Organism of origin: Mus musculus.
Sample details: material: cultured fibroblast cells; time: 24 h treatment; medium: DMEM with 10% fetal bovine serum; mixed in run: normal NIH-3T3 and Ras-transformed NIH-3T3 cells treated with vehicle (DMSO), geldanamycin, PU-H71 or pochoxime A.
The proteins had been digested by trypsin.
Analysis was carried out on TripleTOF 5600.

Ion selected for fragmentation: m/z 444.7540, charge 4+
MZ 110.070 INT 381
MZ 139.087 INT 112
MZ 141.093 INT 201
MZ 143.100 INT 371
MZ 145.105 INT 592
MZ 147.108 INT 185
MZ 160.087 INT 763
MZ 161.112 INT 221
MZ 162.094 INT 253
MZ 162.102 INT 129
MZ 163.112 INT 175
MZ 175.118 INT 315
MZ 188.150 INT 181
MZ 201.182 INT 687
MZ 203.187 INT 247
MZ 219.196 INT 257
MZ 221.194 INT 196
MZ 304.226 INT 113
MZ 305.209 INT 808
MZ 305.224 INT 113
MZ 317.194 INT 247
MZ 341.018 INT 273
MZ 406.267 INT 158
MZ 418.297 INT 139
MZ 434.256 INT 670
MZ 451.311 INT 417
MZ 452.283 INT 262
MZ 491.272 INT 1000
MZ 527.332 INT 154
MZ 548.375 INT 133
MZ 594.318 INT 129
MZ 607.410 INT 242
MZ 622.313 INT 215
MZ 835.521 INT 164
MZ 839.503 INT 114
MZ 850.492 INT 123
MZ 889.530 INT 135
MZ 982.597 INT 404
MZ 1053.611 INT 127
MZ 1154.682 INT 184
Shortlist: {"(itraq8)-EGMTAFVEK(itraq8)R": 0.99}
Molecular formula: C64[13C]14H130N20[15N]2O22S | Precursor mass error: +0.4 ppm | Matched intensity: 37% | Observed mass: 1774.987 Da
Ion assignments: [(491.272, "b2"), (305.209, "tag ion"), (434.256, "b1"), (982.597, "y5"), (175.118, "y1"), (607.410, "y2"), (622.313, "b3"), (1154.682, "y7"), (835.521, "y4"), (406.267, "a1"), (594.318, "a3")]